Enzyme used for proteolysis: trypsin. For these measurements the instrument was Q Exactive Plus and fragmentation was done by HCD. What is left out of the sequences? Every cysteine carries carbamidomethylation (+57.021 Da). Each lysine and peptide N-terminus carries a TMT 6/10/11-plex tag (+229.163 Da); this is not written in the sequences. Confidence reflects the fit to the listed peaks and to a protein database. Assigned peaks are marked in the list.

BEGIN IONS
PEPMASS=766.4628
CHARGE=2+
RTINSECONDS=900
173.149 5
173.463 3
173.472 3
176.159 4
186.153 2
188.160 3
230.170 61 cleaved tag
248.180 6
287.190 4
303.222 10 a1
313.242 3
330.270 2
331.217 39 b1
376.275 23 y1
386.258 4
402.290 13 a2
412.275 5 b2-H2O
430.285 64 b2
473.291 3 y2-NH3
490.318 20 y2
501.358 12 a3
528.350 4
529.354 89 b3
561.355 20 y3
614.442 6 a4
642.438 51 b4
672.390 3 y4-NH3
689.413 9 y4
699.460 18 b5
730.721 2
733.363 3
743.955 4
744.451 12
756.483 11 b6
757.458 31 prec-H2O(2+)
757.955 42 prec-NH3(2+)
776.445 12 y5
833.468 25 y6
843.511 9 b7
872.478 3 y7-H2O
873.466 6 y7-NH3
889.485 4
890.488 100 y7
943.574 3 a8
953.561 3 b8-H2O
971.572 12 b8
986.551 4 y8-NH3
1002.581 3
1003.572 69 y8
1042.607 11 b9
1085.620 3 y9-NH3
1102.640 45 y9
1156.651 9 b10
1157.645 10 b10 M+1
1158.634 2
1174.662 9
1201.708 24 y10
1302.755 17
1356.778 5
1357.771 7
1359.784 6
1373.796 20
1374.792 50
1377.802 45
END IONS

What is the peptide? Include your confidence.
{"TVVIGGSQANK": "near certain, 99%"}

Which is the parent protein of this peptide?
Copper transport protein (CTHT_0003850, G0RZR0, Chaetomium thermophilum), residues 174 to 184.